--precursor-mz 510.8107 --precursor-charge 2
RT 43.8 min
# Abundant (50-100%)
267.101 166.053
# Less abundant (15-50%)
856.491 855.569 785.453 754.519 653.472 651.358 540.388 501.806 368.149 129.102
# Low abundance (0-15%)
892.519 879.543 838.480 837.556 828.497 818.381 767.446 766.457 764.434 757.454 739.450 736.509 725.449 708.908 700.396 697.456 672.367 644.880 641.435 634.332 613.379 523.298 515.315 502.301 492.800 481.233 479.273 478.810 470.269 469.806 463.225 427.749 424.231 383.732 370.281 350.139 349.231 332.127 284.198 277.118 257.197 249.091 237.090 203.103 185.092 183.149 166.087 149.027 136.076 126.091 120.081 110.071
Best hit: KKIGLLTTM(+15.99)
Match confidence: very strong, 99%
Not ruled out: none in contention
Molecular formula: C45H85N11O13S | Precursor mass error: +1.9 ppm | Cleavages seen: 7 of 8 | Source protein: Zinc transporter ZIP13 (SLC39A13, Q96H72) | Location: 244-252 | Species: Homo sapiens | Observed mass: 1019.607 Da | Order taken from the database: G4-L5
Fragment matches: 166.053: y(1) | 203.103: y(2)-CH4SO | 249.091: y(2)-H2O | 257.197: b(2) | 267.101: y(2) | 284.198: int(IGL) | 350.139: y(3)-H2O | 368.149: y(3) | 370.281: b(3) | 463.225: y(4)-H2O | 478.810: precursor-CH4SO^2 | 481.233: y(4) | 501.806: precursor-H2O^2 | 502.301: precursor-NH3^2 | 540.388: b(5) | 653.472: b(6) | 736.509: b(7)-H2O | 754.519: b(7) | 837.556: b(8)-H2O | 855.569: b(8) | 892.519: y(8)

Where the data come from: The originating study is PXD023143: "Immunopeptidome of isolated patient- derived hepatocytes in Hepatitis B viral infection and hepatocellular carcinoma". Sample: Homo sapiens. The analysis was done without digesting the sample with a protease. Acquisition details: instrument Orbitrap Fusion Lumos, fragmentation HCD.